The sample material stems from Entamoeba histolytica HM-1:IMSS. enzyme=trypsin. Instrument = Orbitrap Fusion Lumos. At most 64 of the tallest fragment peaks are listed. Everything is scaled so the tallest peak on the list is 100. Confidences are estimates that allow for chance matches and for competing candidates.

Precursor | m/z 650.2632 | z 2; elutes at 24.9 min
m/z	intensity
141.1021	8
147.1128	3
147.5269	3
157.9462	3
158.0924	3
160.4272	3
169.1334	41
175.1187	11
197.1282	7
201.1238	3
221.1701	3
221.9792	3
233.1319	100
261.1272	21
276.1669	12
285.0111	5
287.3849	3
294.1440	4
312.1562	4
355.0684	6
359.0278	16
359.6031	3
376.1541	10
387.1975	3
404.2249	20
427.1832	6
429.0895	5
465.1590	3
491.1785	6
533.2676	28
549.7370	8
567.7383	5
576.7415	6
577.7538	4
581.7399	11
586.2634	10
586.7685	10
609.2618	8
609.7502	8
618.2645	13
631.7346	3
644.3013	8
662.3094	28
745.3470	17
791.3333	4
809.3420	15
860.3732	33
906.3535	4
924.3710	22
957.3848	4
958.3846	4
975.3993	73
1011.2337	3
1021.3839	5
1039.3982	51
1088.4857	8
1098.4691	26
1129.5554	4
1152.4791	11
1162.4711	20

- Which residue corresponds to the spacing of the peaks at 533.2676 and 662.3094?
  The gap equals 129.0418 and corresponds to glutamate (E), which has a residue mass of 129.0426.

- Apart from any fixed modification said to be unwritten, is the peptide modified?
  Yes (oxidation on M1 and oxidation on M5).

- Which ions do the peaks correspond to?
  {"175.1187": "y1", "276.1669": "y2", "404.2249": "y3", "533.2676": "y4", "662.3094": "y5", "809.3420": "y6", "924.3710": "y7", "1039.3982": "y8", "1152.4791": "y9", "576.7415": "y9^2", "261.1272": "b2", "376.1541": "b3", "491.1785": "b4", "158.0924": "y1-NH3", "387.1975": "y3-NH3", "644.3013": "y5-H2O", "745.3470": "y6-CH4SO", "791.3333": "y6-H2O", "860.3732": "y7-CH4SO", "906.3535": "y7-H2O", "975.3993": "y8-CH4SO", "1021.3839": "y8-H2O", "1088.4857": "y9-CH4SO", "567.7383": "y9-H2O^2", "197.1282": "b2-CH4SO", "312.1562": "b3-CH4SO", "427.1832": "b4-CH4SO", "233.1319": "a2", "618.2645": "parent-CH4SO^2"}

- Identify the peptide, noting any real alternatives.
  M(ox)LDDM(ox)EEQTR
How sure: secure
Next best: none

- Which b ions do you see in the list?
  b2, b3 and b4.

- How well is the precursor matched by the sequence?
  The m/z should be 650.2632 in theory, so the error is 0.0 ppm.